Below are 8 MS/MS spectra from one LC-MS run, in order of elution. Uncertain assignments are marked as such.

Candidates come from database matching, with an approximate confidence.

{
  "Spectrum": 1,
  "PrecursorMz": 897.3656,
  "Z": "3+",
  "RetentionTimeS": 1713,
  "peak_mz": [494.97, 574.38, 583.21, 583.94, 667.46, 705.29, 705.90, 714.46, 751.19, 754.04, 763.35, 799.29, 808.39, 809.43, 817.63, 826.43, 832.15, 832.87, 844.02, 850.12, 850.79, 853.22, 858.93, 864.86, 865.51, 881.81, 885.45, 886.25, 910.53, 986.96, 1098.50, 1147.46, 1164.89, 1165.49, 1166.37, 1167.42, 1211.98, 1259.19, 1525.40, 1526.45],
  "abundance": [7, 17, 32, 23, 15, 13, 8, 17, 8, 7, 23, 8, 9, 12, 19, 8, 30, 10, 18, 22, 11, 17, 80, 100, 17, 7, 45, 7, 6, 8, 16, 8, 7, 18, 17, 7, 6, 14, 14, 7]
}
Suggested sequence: TS[Phospho]PEPQRENAS[Phospho]PAPGTTAEEAM[Oxidation]SR
Chance of being right: 80%
Could also be: T[Phospho]SPEPQRENAS[Phospho]PAPGTTAEEAM[Oxidation]SR [10%]
Interpreted peaks, assuming the first: y7 at 809.43; y8 at 910.53; y11 at 1165.49; y11^2 at 583.21; y13^2 at 667.46; y14^2 at 751.19; y20^2 at 1098.50; y22^2 at 1211.98; y22^3 at 808.39; b4 at 494.97; b13 at 1525.40; y11-H2O at 1147.46; y17-H3PO4^2 at 858.93; b13-H3PO4^2 at 714.46; b16-H2O^2 at 881.81; precursor-H3PO4^3 at 864.86; y11 13C at 1166.37; b13 13C at 1526.45

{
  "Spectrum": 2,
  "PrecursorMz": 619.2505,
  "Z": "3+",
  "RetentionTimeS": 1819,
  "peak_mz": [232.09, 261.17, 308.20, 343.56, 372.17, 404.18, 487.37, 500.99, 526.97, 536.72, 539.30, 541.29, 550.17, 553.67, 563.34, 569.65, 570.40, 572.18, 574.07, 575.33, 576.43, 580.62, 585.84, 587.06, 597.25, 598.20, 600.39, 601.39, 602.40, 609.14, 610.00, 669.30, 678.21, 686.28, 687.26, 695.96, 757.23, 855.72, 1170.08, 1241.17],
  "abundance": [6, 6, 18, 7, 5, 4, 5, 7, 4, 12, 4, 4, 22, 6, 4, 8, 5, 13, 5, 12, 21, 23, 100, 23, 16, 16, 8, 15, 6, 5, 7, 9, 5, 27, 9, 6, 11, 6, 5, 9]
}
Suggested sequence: AC[Carbamidomethyl]S[Phospho]PSLC[Carbamidomethyl]DQAAPQENK
Chance of being right: 85%
Could also be: AC[Carbamidomethyl]SPS[Phospho]LC[Carbamidomethyl]DQAAPQENK [5%]
Mods: carbamidomethylation on C2, phosphorylation on S3 and carbamidomethylation on C7; Intensity explained: 71%; Bond coverage: 6 of 15; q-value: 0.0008; Residues whose order the peaks leave open: A1-C2, S3-L6, C7-Q9, P12-E14, N15-K16
Interpreted peaks, assuming the first: y2 at 261.17; y5^2 at 308.20; y6 at 686.28; y6^2 at 343.56; y7 at 757.23; y10^2 at 580.62; b2 at 232.09; b6 at 695.96; b9^2 at 550.17; b10 at 1170.08; b10^2 at 585.84; b11 at 1241.17; y3-H2O at 372.17; y5-H2O at 597.25; b6-H2O at 678.21; b10-H3PO4^2 at 536.72; b10-H2O^2 at 576.43; b11-H3PO4^2 or y10-NH3^2 at 572.18; b6-H3PO4 or y5-NH3 at 598.20; y6-NH3 or b12^2 at 669.30; y6 13C at 687.26

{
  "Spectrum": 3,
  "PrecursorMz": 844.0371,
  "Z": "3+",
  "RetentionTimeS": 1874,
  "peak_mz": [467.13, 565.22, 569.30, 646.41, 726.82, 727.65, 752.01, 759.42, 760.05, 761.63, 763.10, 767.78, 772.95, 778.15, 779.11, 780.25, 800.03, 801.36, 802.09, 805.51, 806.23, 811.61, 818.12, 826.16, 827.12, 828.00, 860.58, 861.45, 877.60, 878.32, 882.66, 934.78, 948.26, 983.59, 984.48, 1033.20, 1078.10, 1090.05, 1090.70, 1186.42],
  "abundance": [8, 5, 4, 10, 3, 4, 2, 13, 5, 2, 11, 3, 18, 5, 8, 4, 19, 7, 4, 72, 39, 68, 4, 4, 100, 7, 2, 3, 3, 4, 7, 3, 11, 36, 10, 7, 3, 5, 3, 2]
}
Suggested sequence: SS[Phospho]PNVANQPPS[Phospho]PGGKGPYTSGTAAK
Chance of being right: 80%
Could also be: S[Phospho]SPNVANQPPS[Phospho]PGGKGPYTSGTAAK [10%]
Interpreted peaks, assuming the first: y12^2 at 569.30; y14^2 at 646.41; y17^2 at 827.12; y20^2 at 983.59; y21^2 at 1033.20; y23^3 at 759.42; b5 at 565.22; b8 at 878.32; b5-H3PO4 at 467.13; y19^2 or b18^2 at 948.26; precursor-H3PO4^3 at 811.61

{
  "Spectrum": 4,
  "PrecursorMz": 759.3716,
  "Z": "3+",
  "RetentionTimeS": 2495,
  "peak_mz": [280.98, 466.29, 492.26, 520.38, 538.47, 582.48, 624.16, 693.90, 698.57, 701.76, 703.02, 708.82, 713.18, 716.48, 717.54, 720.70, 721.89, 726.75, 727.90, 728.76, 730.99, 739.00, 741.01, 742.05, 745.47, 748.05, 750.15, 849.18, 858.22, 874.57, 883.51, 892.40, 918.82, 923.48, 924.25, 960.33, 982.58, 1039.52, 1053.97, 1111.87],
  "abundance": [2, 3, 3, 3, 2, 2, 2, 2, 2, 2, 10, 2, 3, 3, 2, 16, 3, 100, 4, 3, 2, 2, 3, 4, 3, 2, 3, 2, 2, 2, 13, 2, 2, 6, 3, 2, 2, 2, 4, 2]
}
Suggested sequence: [Acetyl]-S[Phospho]ETAPAASSTLVPAPVEKPSSK
Chance of being right: 50%
Could also be: [Acetyl]-SET[Phospho]APAASSTLVPAPVEKPSSK [30%]
Interpreted peaks, assuming the first: y10^2 at 520.38; y14^2 at 720.70; y18^2 at 883.51; b7 at 750.15; b15-H3PO4^2 at 703.02; precursor-H3PO4^3 at 726.75

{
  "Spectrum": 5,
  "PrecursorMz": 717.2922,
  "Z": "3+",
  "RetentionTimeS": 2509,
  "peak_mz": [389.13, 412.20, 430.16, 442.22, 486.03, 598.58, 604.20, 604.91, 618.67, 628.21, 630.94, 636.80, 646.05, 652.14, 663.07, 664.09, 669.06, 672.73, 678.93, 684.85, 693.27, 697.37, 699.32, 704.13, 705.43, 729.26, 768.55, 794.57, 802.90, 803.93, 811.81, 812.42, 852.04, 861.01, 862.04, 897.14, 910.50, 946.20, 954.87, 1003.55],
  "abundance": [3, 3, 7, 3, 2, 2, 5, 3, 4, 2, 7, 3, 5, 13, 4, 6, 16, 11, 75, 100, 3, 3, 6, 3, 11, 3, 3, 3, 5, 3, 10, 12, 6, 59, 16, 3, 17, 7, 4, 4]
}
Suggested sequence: GSDAVSETS[Phospho]S[Phospho]VSHIEDLEK
Chance of being right: 25%
Could also be: GSDAVSETS[Phospho]SVS[Phospho]HIEDLEK [20%]; GSDAVSET[Phospho]SS[Phospho]VSHIEDLEK [15%]; GSDAVSET[Phospho]SSVS[Phospho]HIEDLEK [10%]
Interpreted peaks, assuming the first: y3 at 389.13; y14^2 at 861.01; y15^2 at 910.50; y17^2 at 1003.55; b5 at 430.16; y13-H3PO4^2 at 768.55; y14-H3PO4^2 at 811.81; y16-H3PO4^2 at 897.14; b5-H2O at 412.20; b7-H2O at 628.21; precursor-H3PO4^3 at 684.85

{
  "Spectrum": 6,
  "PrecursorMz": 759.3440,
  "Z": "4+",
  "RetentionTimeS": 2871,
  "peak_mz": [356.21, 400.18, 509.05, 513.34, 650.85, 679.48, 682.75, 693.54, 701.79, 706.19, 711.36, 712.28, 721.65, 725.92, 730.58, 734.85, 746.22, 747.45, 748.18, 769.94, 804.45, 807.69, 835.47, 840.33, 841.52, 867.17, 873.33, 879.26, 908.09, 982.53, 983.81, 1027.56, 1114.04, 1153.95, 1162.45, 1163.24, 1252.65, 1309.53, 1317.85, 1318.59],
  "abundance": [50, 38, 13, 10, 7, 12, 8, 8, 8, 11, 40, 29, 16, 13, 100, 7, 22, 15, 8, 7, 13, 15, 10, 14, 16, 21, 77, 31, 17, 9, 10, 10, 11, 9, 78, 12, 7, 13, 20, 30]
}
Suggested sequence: S[Phospho]QSGS[Phospho]PAAPVEQVVIHTDTSGDPTLPQR
Chance of being right: 25%
Could also be: SQS[Phospho]GS[Phospho]PAAPVEQVVIHTDTSGDPTLPQR [20%]; SQSGS[Phospho]PAAPVEQVVIHTDTS[Phospho]GDPTLPQR [10%]; SQSGS[Phospho]PAAPVEQVVIHTDT[Phospho]SGDPTLPQR [5%]
Interpreted peaks, assuming the first: y3 at 400.18; y4 at 513.34; y6 at 711.36; y6^2 at 356.21; y20^3 at 730.58; b18^2 at 982.53; b22^2 at 1162.45; y6-H2O at 693.54; b5-H3PO4 at 509.05; b19-H3PO4^2 at 983.81; b20-H3PO4^2 at 1027.56; b24-H2O^2 at 1252.65; b22-NH3^2 or b22-H2O^2 at 1153.95; b25-NH3^2 or b25-H2O^2 at 1309.53; precursor-H3PO4^4 at 734.85

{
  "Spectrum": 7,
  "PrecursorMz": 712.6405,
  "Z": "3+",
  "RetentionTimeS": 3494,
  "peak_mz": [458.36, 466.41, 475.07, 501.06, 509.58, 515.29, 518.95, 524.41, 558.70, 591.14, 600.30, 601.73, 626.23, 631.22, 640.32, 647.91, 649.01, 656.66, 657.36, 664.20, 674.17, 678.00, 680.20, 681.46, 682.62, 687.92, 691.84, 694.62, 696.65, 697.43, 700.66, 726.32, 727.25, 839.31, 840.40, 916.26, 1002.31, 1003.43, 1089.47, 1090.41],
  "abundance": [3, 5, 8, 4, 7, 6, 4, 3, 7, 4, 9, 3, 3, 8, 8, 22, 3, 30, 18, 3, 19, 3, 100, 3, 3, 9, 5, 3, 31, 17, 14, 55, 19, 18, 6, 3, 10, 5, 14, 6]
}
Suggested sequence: S[Phospho]DSRS[Phospho]PGSISYLPSFFTK
Chance of being right: 35%
Could also be: SDS[Phospho]RS[Phospho]PGSISYLPSFFTK [20%]; SDSRS[Phospho]PGS[Phospho]ISYLPSFFTK [15%]; S[Phospho]DSRSPGS[Phospho]ISYLPSFFTK [10%]
Interpreted peaks, assuming the first: y6 at 726.32; y7 at 839.31; y8 at 1002.31; y9 at 1089.47; y10^2 at 601.73; y12^2 at 674.17; b8-H2O at 916.26; b9-H3PO4^2 at 475.07; b10-H3PO4^2 at 518.95; b11-H3PO4^2 at 600.30; b12-H3PO4^2 at 656.66; b12-H2O^2 at 696.65; precursor-H3PO4^3 at 680.20; y6 13C at 727.25; y7 13C at 840.40; y8 13C at 1003.43; y9 13C at 1090.41

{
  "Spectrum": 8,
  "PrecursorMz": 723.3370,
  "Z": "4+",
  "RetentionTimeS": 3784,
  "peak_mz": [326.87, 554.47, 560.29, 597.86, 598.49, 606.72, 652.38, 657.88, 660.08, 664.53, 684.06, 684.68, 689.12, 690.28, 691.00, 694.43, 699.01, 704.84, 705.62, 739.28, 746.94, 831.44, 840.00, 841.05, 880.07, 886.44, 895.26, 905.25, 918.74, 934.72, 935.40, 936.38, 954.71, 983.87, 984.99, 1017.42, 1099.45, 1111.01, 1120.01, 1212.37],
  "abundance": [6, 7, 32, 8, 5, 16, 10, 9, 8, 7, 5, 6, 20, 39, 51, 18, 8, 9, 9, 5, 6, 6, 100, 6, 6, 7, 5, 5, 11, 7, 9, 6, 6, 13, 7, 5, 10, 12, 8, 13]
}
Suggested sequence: FSFEDLSSWLPSS[Phospho]PARSPS[Phospho]PAVPLR
Chance of being right: 40%
Could also be: FSFEDLSSWLPSS[Phospho]PARS[Phospho]PSPAVPLR [25%]; FSFEDLSSWLPSSPARS[Phospho]PS[Phospho]PAVPLR [10%]; FSFEDLSSWLPS[Phospho]SPARSPS[Phospho]PAVPLR [10%]
Interpreted peaks, assuming the first: y6 at 652.38; y6^2 at 326.87; y12^2 at 664.53; y15^2 at 840.00; y15^3 at 560.29; y17^3 at 660.08; y18^3 at 689.12; b6 at 739.28; b9 at 1099.45; b10 at 1212.37; y18-H3PO4^2 at 983.87; b12-H2O^2 at 690.28; b16-H2O^2 at 935.40; b19-H2O^2 at 1111.01

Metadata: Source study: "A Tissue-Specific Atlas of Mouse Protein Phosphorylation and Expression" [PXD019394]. The sample was obtained from Mus musculus. Experimental condition: run type: fraction series; material: testis; extract: phosphopeptides, SCX-IMAC enrichment; fraction: 4. Proteins were subjected to digestion with trypsin. Instrument used: LTQ Orbitrap. Fragmentation used: CID. Fragments were measured at unit resolution, so match them within 0.5 m/z.